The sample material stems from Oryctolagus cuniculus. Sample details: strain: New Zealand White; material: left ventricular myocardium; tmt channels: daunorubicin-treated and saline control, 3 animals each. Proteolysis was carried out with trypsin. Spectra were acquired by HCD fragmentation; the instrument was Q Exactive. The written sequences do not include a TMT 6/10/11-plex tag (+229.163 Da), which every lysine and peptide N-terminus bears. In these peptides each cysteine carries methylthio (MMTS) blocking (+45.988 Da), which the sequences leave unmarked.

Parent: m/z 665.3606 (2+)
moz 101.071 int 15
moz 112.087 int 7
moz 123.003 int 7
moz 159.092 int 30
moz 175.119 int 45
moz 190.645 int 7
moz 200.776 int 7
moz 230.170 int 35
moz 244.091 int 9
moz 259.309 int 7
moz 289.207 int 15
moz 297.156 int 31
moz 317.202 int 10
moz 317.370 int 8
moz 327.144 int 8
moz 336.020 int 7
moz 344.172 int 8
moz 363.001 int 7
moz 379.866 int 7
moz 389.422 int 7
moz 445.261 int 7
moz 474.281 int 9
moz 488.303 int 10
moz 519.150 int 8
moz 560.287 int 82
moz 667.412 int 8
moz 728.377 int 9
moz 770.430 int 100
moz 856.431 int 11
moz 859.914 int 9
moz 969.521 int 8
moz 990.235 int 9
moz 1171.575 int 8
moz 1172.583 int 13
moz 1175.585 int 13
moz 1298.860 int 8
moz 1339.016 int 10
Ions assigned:
770.430: y6
560.287: b3
175.119: y1
230.170: whole tag
297.156: internal PAQ
159.092: imm W
101.071: imm Q
289.207: a1
856.431: b6
317.202: b1
244.091: internal QD
728.377: b5
474.281: y3
344.172: y2-NH3
969.521: b7
112.087: imm R-NH3
445.261: b2
Likeliest peptide: SQDPAQIWR (confidence 99%)
Monoisotopic mass: 1328.7040 Da | Precursor mass error: +2.0 ppm | Explained intensity: 72% | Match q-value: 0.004 | From protein: Succinate-semialdehyde dehydrogenase (ALDH5A1, G1SIY9) | Residues: 459-467 | Organism: Oryctolagus cuniculus | Precursor neutral mass: 1328.707 Da | Peptide ends: one end was not made by the enzyme | Residues whose order the peaks leave open: P4-A5